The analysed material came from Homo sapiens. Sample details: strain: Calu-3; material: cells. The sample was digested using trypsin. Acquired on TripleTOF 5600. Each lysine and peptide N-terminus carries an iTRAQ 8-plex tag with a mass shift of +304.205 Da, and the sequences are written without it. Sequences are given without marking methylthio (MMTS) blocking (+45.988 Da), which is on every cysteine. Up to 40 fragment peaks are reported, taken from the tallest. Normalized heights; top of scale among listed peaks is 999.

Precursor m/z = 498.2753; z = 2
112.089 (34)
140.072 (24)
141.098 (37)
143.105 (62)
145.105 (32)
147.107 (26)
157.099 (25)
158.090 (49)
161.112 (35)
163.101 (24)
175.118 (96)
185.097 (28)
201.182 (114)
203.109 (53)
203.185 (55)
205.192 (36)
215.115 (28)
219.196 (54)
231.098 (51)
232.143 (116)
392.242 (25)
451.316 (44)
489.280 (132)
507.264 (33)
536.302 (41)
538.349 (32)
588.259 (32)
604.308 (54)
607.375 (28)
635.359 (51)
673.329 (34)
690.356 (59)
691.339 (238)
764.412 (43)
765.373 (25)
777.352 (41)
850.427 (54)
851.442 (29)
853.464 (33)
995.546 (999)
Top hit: SSGVEGR - fairly confident
Monoisotopic mass: 994.5350 Da; Precursor error: +1.0 ppm; Explained intensity: 52%
Assignments:
| m/z | ion |
|---|---|
| 112.089 | R-NH3 immonium |
| 158.090 | y1-NH3 |
| 175.118 | y1 |
| 215.115 | y2-NH3 |
| 232.143 | y2 |
| 392.242 | b1 |
| 536.302 | b3 |
| 604.308 | y6 |
| 607.375 | a4 |
| 635.359 | b4 |
| 764.412 | b5 |
| 995.546 | parent |